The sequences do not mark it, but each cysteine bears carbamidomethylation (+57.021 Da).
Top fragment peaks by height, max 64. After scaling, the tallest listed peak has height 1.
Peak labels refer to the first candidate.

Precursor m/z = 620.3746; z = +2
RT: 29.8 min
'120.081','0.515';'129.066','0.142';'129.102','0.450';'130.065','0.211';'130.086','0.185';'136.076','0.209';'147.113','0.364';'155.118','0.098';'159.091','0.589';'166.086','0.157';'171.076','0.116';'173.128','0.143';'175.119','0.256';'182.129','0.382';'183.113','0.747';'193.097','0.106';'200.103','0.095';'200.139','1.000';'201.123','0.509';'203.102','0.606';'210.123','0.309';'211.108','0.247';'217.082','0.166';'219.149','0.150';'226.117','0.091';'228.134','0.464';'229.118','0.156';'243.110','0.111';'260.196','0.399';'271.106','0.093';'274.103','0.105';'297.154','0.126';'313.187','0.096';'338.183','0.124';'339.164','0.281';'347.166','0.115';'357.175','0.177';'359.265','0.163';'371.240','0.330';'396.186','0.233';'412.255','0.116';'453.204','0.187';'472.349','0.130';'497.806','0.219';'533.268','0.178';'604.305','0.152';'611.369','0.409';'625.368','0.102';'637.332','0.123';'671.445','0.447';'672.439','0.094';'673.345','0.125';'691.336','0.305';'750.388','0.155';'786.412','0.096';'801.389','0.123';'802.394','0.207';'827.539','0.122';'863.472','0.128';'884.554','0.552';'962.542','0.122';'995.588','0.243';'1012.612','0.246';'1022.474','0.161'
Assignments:
m/z 147.113: y1
m/z 260.196: y2
m/z 359.265: y3
m/z 472.349: y4
m/z 671.445: y6
m/z 827.539: y8
m/z 884.554: y9
m/z 1012.612: y10
m/z 228.134: b2
m/z 129.102: y1-H2O
m/z 130.086: y1-NH3
m/z 995.588: y10-NH3
m/z 210.123: b2-H2O
m/z 211.108: b2-NH3
m/z 338.183: b3-H2O
m/z 339.164: b3-NH3
m/z 396.186: b4-NH3
m/z 453.204: b5-NH3
m/z 750.388: b8-H2O
m/z 863.472: b9-H2O
m/z 962.542: b10-H2O
m/z 200.139: a2
m/z 611.369: parent-H2O^2+
m/z 200.103: int(AQ)
m/z 243.110: int(QGG)
m/z 313.187: int(AQL)
m/z 412.255: int(VAQL)
Likeliest peptide: QVQGGVAQLVIK
Confidence in the match: very high
Formula: C55H98N16O16; Organism: Homo sapiens

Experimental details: Sample: Homo sapiens. The experiment used HCD for fragmentation.